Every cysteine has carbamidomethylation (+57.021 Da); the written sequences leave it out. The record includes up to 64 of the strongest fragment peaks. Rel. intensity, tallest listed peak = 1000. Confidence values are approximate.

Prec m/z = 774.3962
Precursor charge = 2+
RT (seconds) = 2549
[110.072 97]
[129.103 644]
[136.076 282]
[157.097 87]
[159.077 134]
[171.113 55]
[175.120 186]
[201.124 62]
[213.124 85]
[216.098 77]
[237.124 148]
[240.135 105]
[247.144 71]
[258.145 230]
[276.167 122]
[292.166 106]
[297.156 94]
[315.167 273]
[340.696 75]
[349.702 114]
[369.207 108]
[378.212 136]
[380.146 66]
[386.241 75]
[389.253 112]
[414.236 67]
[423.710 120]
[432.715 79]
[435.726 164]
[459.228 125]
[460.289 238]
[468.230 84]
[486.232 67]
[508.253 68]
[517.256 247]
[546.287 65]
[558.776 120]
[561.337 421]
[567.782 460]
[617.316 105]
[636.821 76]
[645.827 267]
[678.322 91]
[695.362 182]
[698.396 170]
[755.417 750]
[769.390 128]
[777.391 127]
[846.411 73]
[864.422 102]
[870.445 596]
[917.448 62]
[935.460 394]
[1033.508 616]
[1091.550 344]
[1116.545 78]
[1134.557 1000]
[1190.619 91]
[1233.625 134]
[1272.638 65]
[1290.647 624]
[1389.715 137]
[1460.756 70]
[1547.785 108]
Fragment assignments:
mz,ion
175.12,y1
276.17,y2
389.25,y3
460.29,y4
561.34,y5
698.40,y6
755.42,y7
378.21,y7(2+)
870.45,y8
435.73,y8(2+)
1033.51,y9
517.26,y9(2+)
1134.56,y10
567.78,y10(2+)
1233.63,y11
617.32,y11(2+)
1290.65,y12
645.83,y12(2+)
1389.72,y13
695.36,y13(2+)
1460.76,y14
159.08,b2
258.15,b3
315.17,b4
414.24,b5
636.82,b13(2+)
369.21,y7-18(2+)
508.25,y9-18(2+)
1116.55,y10-18
558.78,y10-18(2+)
240.14,b3-18
297.16,b4-18
386.24,a5
1547.79,prec
129.10,int VG-28
157.10,int VG
171.11,int AV
201.12,int VT
380.15,int TYD
110.07,imm. H
136.08,imm. Y
Leading candidate: SAVGVTYDGHTALTR
Certainty: 0.99
Other candidates: none close
Modified residues: none; Elemental formula: C66H106N20O23; Calculated monoisotopic mass: 1546.7740 Da; Precursor mass error: +2.5 ppm; Bonds covered: 14 of 14; Neutral mass: 1546.778 Da; Termini: one end was not made by the enzyme

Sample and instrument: Protease: trypsin. Fragmentation: HCD; instrument: Q Exactive HF-X.